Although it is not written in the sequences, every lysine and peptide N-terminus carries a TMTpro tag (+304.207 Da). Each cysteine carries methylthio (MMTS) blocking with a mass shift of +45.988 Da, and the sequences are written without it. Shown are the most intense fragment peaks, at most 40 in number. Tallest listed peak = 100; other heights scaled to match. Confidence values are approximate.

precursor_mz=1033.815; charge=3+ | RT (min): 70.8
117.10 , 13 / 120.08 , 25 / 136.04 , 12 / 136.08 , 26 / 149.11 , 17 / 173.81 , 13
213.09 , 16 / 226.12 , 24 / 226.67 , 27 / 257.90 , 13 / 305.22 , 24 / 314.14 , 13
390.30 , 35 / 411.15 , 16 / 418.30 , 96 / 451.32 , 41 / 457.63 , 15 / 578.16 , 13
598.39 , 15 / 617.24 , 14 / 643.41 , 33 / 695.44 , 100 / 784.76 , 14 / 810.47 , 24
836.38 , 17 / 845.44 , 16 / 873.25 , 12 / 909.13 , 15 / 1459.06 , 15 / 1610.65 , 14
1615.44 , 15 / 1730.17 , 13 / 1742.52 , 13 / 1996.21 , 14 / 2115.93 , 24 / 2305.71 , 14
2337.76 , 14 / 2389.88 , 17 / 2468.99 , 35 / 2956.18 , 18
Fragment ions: imm F = 120.08 | imm Y = 136.08 | internal-DP = 213.09 | internal-PQ = 226.12 | whole tag = 305.22 | internal-PDT = 314.14 | a1 = 390.30 | b1 = 418.30 | y1 = 451.32 | internal-PDTCD = 578.16 | y2 = 598.39 | b3 = 643.41 | y3 = 695.44 | y4 = 810.47
Interpretation: LPQQSYNFDPDTCDESVDPFK
Match confidence: good, 90%
Molecular formula: C124[13C]14H205N27[15N]4O45S2; Monoisotopic mass: 3098.4498 Da; Explained intensity: 54%; Bonds covered: 6 of 20; Neutral mass: 3098.423 Da

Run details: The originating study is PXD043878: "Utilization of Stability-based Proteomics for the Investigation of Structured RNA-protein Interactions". Material from Homo sapiens was analysed. The sample: strain: LNCaP; material: nuclear lysate. Protein cleavage by trypsin. Acquired on Orbitrap Exploris 480 with HCD.